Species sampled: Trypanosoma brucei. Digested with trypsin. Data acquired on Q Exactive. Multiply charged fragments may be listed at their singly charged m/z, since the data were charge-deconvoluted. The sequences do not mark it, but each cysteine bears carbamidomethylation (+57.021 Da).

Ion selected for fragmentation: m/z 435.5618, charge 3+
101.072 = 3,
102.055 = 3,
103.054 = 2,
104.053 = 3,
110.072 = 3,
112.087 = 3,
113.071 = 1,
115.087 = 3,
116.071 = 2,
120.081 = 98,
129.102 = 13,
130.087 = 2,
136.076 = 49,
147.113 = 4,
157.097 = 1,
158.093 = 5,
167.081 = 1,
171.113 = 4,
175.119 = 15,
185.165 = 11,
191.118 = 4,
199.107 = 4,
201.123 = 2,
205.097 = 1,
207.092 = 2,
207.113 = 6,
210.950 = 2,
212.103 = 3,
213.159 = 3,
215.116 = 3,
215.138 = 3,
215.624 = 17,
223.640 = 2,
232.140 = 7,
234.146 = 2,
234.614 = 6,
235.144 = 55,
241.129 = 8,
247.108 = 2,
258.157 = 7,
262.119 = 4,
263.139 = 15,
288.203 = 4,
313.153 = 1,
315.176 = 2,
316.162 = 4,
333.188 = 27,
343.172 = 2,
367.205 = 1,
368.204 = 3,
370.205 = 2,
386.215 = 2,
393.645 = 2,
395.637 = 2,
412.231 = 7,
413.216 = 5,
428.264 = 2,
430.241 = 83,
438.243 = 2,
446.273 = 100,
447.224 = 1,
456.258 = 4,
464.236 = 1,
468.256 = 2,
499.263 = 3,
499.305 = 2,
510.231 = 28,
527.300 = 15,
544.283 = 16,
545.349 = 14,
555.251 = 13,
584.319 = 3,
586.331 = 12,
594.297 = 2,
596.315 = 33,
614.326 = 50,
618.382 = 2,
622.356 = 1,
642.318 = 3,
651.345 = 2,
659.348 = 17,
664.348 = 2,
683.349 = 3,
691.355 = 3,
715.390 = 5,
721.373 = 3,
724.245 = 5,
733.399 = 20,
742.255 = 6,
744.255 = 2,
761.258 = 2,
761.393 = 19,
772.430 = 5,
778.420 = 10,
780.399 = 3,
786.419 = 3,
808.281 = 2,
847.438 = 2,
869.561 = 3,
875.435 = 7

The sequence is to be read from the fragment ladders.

Charge 3+ and m/z 435.5618 put the neutral mass of the precursor at 1303.664 Da.

From the C-terminus, the y series, with water plus one proton (19.018) as its origin:
y1 175.119: +156.101 = R
y2 232.140: +57.021 = G
y3 333.188: +101.048 = T
y4 430.241: +97.053 = P
y5 544.283: +114.042 = N
y6 691.355: +147.072 = F
Gap from the last y ion to MH+: 613.32 = a gap, left open

Stepping through the b ions from the N-terminus, beginning from a proton (1.007):
b2 258.157: +257.150 = a gap that may be E + K, or R + T (this step gives no order)
b4 456.258: +198.101 = a gap that may be P + T (this step gives no order)
b5 527.300: +71.042 = A
b6 614.326: +87.026 = S
b7 761.393: +147.067 = F
b8 875.435: +114.042 = N

Reading, N- to C-terminus: [257.150 Da][198.101 Da]ASFNPTGR (unresolved stretches are given as masses).

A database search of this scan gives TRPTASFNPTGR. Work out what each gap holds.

TR weighs 257.149, for the gap of 257.150.
PT weighs 198.100, for the gap of 198.101.
Whole peptide: calculated 1303.663 Da, measured 1303.664.

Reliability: 99%
Fragment assignments:
175.119 → y1
232.140 → y2
333.188 → y3
430.241 → y4
215.624 → y4 2+
544.283 → y5
691.355 → y6
258.157 → b2
456.258 → b4
527.300 → b5
614.326 → b6
761.393 → b7
875.435 → b8
158.093 → y1-NH3
215.116 → y2-NH3
315.176 → y3-H2O
316.162 → y3-NH3
412.231 → y4-H2O
413.216 → y4-NH3
207.113 → y4-NH3 2+
241.129 → b2-NH3
438.243 → b4-H2O
596.315 → b6-H2O
428.264 → a4
586.331 → a6
733.399 → a7
847.438 → a8
171.113 → int PT-CO
199.107 → int PT
212.103 → int NP
262.119 → int FN
313.153 → int NPT
112.087 → imm(R-NH3)
120.081 → imm(F)